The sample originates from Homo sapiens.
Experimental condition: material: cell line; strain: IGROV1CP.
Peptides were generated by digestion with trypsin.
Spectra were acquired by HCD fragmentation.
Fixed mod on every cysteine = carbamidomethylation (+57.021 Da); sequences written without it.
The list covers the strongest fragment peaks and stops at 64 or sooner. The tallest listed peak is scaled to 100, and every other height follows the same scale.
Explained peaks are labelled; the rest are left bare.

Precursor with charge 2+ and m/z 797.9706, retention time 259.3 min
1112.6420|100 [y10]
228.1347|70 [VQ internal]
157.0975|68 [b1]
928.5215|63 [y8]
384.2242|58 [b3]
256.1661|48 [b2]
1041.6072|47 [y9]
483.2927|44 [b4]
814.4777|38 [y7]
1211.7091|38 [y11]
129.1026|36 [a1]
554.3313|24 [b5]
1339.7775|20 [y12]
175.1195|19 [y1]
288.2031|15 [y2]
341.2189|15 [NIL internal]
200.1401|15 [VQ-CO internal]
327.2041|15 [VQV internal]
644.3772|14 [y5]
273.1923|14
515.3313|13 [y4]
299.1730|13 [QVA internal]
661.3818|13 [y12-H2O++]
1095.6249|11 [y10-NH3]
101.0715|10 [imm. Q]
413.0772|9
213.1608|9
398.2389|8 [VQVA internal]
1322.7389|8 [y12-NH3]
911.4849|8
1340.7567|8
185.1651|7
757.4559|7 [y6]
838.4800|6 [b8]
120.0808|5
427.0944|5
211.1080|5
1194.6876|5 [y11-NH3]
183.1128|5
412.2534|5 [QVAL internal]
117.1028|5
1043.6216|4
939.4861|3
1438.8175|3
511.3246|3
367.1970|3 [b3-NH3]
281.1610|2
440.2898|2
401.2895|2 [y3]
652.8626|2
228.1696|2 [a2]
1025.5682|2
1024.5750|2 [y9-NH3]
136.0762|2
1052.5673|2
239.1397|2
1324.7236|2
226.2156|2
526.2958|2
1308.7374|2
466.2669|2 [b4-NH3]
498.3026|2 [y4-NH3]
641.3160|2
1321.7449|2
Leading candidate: (+43.01)-IVQVALNGLENILR
Conf.: 99%
Molecular formula: C70H123N21O21 | Monoisotopic mass: 1593.9202 Da | Observed mass: 1593.927 Da